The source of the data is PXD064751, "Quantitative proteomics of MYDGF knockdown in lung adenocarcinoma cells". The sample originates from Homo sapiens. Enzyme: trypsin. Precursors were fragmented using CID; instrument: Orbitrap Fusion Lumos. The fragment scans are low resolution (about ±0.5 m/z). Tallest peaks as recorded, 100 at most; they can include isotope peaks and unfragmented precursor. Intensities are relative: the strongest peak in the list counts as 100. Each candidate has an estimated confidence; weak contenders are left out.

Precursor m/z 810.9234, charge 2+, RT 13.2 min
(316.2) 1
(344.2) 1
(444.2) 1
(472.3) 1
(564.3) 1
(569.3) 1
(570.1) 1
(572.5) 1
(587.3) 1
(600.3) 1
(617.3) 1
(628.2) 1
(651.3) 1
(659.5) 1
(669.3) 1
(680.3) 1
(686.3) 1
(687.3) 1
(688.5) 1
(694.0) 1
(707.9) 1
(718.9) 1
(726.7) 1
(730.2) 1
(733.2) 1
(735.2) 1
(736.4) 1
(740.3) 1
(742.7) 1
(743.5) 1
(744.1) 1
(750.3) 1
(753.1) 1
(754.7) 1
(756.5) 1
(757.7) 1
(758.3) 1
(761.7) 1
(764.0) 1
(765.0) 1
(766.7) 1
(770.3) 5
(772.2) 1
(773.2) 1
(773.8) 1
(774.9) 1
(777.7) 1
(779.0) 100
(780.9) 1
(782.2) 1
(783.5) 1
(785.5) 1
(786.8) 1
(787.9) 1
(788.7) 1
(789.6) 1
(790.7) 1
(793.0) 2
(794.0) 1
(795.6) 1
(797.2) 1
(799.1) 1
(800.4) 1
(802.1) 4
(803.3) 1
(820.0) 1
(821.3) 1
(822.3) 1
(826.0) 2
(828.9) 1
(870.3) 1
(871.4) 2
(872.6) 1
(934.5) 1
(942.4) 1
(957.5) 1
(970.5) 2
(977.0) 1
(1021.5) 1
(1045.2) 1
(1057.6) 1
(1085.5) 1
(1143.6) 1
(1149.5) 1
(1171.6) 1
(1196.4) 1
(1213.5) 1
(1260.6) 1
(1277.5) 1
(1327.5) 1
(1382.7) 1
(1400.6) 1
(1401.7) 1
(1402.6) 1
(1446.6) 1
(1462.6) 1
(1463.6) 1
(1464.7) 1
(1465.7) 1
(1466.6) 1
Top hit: [TMT6plex]-NQQSLAVSNM[Oxidation]GAR (prob. 0.90)
Chemical formula: C62[13C]4H114N21[15N]O23S
Error: +4.3 ppm
Intensity explained: 2%
Cleavages seen: 0 of 12
From protein: Tyrosine-protein phosphatase non-receptor type 9 (PTPN9, P43378)
Location: 489-501
Neutral mass: 1619.832 Da
Order not fixed by the main ion series: N1-R13
Identified fragments: p-H2O 2+ = 802.1